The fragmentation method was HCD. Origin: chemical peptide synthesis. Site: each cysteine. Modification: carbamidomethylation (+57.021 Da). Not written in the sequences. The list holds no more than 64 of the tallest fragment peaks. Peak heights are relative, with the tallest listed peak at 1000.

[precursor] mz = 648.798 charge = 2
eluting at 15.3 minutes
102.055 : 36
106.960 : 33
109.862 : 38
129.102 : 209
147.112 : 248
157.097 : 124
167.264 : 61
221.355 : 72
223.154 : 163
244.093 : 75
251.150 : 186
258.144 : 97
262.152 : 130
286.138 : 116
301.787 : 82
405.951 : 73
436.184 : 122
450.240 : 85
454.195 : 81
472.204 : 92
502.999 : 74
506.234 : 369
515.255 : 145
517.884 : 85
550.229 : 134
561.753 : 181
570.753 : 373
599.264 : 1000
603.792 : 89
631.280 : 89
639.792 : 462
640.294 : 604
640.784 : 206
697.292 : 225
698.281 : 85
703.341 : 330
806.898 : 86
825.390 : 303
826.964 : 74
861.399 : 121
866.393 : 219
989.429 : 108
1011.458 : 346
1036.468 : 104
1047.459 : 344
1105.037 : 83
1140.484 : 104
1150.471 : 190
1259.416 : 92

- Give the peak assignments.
  147.112 y1 +K
436.184 y3 +CE
550.229 y4 +N
697.292 y5 +F
825.390 y6 +K
1011.458 y8 +GE
506.234 y8^2
1140.484 y9 +E
570.753 y9^2
599.264 y10^2 +G
157.097 b2 +VG
286.138 b3 +E
472.204 b5 +GE
861.399 b8 +KFN
1150.471 b10 +CE
561.753 y9-H2O^2
454.195 b5-H2O
129.102 a2
258.144 a3
639.792 p-H2O^2
640.294 p-NH3^2
244.093 int(GEG)
102.055 imm. E

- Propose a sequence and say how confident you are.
  VGEGEKFNCEK
Probability correct: 99%

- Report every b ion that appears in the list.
  b2, b3, b5, b8 and b10.

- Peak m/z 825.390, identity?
  The identity of the m/z 825.390 peak is y6: the last 6 residues (KFNCEK), charge 1+.

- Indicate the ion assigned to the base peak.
  Assignment for m/z 599.264: y10^2, i.e. the last 10 residues (GEGEKFNCEK), charge 2+.